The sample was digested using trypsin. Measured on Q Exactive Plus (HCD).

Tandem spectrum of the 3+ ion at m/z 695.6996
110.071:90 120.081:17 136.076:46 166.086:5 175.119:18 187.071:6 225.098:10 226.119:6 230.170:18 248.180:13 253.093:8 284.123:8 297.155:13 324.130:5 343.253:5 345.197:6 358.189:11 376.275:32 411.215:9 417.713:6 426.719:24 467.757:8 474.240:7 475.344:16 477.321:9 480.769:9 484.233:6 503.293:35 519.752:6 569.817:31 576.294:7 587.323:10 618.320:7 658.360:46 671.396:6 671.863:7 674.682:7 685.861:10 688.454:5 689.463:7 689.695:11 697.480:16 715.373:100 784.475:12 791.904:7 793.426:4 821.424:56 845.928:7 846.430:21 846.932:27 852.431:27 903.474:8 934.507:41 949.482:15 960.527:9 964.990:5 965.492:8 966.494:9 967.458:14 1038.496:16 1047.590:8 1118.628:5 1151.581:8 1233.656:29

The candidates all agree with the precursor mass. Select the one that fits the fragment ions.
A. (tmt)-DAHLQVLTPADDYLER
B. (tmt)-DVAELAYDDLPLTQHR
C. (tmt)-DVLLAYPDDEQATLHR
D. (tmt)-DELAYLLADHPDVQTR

Option D: (tmt)-DELAYLLADHPDVQTR. The matched b and y ions number 2 for A, 3 for B, 3 for C and 24 for D.

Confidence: confident, 99%
Fragment assignments:
- 175.119: y1
- 503.293: y4
- 618.320: y5
- 715.373: y6
- 358.189: y6²⁺
- 852.431: y7
- 426.719: y7²⁺
- 967.458: y8
- 484.233: y8²⁺
- 1038.496: y9
- 519.752: y9²⁺
- 1151.581: y10
- 576.294: y10²⁺
- 345.197: b1
- 474.240: b2
- 587.323: b3
- 658.360: b4
- 821.424: b5
- 934.507: b6
- 1047.590: b7
- 1118.628: b8
- 1233.656: b9
- 685.861: b10²⁺
- 791.904: b12²⁺
- 417.713: y7-H2O²⁺
- 793.426: a5
- 689.695: p-H2O³⁺
- 187.071: internal AD
- 225.098: internal DH-CO
- 253.093: internal DH
- 324.130: internal ADH
- 110.071: imm(H)
- 136.076: imm(Y)
- 230.170: whole tag